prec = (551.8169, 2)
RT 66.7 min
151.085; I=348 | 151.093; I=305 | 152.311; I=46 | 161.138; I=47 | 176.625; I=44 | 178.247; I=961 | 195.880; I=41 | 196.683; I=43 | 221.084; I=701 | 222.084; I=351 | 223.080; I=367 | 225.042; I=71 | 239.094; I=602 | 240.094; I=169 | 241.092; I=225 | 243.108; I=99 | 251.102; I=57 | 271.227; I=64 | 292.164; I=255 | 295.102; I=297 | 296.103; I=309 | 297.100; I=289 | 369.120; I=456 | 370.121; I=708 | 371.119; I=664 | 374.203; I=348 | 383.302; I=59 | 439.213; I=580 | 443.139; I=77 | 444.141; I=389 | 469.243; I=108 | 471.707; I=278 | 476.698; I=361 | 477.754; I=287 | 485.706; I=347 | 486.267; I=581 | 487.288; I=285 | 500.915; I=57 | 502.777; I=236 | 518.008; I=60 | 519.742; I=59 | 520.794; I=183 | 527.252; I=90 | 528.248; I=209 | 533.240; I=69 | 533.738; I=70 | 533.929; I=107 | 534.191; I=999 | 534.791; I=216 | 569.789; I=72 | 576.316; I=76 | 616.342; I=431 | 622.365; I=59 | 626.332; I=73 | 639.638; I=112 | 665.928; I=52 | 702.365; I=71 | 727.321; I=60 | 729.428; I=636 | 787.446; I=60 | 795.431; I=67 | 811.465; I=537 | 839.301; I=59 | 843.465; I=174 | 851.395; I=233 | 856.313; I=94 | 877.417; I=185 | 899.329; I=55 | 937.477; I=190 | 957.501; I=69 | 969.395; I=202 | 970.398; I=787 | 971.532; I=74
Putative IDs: {"KYPNLLNQL": "99%"}
Mass error: +0.9 ppm | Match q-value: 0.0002 | Protein match: Protein farnesyltransferase/geranylgeranyltransferase type-1 subunit alpha (FNTA, P49354) | Location: 291-299 | Measured neutral mass: 1101.619 Da | Residues whose order the peaks leave open: K1-Y2, P3-L5
Ions assigned: 292.164 b2 | 374.203 y3 | 477.754 b8-NH3(2+) | 486.267 b8(2+) | 487.288 y4 | 616.342 b5 | 729.428 b6 | 811.465 y7 | 843.465 b7 | 957.501 y8-NH3 | 971.532 b8

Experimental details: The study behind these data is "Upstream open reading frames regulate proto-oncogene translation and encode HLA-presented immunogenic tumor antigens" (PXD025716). Sample species: Homo sapiens. Recorded for this sample: material: CD34-enriched hematopoietic progenitor cells from mobilized blood; clinical group: benign (no hematological malignancy); extract: HLA class I peptides (W6/32 immunoaffinity); method: nano-LC-MS/MS, Orbitrap Fusion Lumos, CID, positive. The analysis was done without digesting the sample with a protease. Fragmentation = CID.